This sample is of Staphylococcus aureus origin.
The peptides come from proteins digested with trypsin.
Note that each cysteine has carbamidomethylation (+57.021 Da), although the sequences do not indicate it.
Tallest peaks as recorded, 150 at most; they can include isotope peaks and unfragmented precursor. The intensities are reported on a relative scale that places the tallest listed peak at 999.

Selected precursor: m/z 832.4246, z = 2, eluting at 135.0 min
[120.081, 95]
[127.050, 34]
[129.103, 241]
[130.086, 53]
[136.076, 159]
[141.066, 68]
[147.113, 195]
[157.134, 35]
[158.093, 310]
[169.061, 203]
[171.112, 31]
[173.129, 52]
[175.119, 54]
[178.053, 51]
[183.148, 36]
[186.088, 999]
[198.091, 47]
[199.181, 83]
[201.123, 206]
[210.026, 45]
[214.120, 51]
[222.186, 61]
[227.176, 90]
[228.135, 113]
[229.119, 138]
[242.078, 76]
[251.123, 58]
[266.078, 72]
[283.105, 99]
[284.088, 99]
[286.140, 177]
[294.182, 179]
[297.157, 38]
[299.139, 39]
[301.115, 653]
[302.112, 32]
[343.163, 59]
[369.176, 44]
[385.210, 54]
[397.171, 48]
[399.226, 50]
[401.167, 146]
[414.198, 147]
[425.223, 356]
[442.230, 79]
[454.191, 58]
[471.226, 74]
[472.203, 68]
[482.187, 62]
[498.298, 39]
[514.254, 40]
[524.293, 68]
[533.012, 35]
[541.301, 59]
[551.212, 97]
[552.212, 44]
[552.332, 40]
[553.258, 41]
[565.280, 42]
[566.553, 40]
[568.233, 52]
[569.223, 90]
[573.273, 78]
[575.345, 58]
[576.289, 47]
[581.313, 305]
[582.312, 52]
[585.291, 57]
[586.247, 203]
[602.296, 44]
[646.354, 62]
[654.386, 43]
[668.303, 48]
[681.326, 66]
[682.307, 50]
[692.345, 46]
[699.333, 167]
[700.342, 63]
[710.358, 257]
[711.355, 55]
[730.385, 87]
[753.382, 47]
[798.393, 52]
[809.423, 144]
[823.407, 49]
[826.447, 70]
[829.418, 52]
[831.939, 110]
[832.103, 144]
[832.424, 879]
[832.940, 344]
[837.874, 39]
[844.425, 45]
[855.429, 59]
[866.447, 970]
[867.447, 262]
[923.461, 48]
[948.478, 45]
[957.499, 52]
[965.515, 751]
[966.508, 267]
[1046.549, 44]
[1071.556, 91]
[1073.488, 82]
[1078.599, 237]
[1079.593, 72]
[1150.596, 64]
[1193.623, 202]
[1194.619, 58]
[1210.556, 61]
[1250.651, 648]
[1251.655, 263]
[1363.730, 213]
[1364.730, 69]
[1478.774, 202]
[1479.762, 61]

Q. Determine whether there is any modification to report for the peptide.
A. No, nothing to report.

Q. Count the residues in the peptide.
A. 16 amino acid residues.

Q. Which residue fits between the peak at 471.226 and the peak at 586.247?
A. The difference is 115.021, which corresponds to aspartate (D), residue mass 115.027.

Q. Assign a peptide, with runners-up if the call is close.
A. NADLGDIVGVEGVMFK, probability 0.99

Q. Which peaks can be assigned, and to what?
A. 120.081 Imm-F | 129.103 y1-H2O | 130.086 y1-NH3 | 147.113 y1 | 158.093 a2 | 169.061 b2-NH3 | 171.112 internal LG | 186.088 b2 | 201.123 internal DL-CO | 229.119 internal DL | 283.105 b3-H2O | 284.088 b3-NH3 | 286.140 internal DLG | 294.182 y2 | 301.115 b3 | 343.163 internal GVEG | 385.210 internal GDIV | 397.171 b4-NH3 | 399.226 internal LGDI | 401.167 internal DLGD | 414.198 b4 | 425.223 y3 | 454.191 b5-NH3 | 471.226 b5 | 524.293 y4 | 568.233 b6-H2O | 569.223 b6-NH3 | 581.313 y5 | 582.312 y5 isotope | 586.247 b6 | 681.326 b7-H2O | 682.307 b7-NH3 | 692.345 y6-H2O | 699.333 b7 | 700.342 b7 isotope | 710.358 y6 | 711.355 y6 isotope | 798.393 b8 | 809.423 y7 | 832.424 precursor++ | 855.429 b9 | 866.447 y8 | 867.447 y8 isotope | 948.478 y9-NH3 | 965.515 y9 | 1078.599 y10 | 1193.623 y11 | 1194.619 y11 isotope | 1250.651 y12 | 1251.655 y12 isotope | 1363.730 y13 | 1364.730 y13 isotope | 1478.774 y14

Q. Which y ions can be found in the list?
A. y1, y2, y3, y4, y5, y6, y7, y8, y9, y10, y11, y12, y13 and y14.

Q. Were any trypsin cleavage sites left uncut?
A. There are none.

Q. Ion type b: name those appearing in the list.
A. b2, b3, b4, b5, b6, b7, b8 and b9.

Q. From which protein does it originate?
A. Lysine--tRNA ligase (lysS, Q53638), residues 107 to 122 (other genes whose proteins hold it: 2).